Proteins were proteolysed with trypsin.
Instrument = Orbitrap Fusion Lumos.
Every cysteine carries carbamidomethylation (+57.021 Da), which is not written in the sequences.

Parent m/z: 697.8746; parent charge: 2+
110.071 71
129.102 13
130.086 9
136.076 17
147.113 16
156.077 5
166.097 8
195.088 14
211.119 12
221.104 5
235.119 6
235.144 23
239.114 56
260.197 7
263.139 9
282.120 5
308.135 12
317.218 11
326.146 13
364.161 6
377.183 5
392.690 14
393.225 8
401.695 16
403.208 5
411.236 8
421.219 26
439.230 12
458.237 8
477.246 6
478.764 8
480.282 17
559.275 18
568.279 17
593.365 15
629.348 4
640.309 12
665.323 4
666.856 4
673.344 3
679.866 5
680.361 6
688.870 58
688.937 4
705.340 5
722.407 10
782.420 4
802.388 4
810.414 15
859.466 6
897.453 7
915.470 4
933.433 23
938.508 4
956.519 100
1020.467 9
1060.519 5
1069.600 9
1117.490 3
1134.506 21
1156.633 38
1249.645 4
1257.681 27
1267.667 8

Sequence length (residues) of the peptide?
A total of 12 residues.

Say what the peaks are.
147.11 y1 | 260.20 y2 | 317.22 y3 | 480.28 y4 | 593.37 y5 | 722.41 y6 | 859.47 y7 | 956.52 y8 | 478.76 y8^2+ | 1069.60 y9 | 1156.63 y10 | 1257.68 y11 | 629.35 y11^2+ | 239.11 b2 | 326.15 b3 | 439.23 b4 | 673.34 b6 | 802.39 b7 | 401.70 b7^2+ | 915.47 b8 | 458.24 b8^2+ | 568.28 b10^2+ | 129.10 y1-18 | 130.09 y1-17 | 938.51 y8-18 | 221.10 b2-18 | 308.14 b3-18 | 421.22 b4-18 | 392.69 b7-18^2+ | 897.45 b8-18 | 1060.52 b9-18 | 559.28 b10-18^2+ | 211.12 a2 | 411.24 a4 | 688.87 precursor-18^2+ | 235.12 int. PH | 364.16 int. PHE | 477.25 int. IPHE | 640.31 int. PHELY | 110.07 Imm-H | 136.08 Imm-Y

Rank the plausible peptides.
HTSIPHELYGLK (0.99)
Further peaks fit a co-eluting peptide: YVNSPMSQDIDK/2 at m/z 698.82, with 263.14 b2 | 377.18 b3 | 705.34 y6 | 933.43 y8 | 1020.47 y9 | 1134.51 y10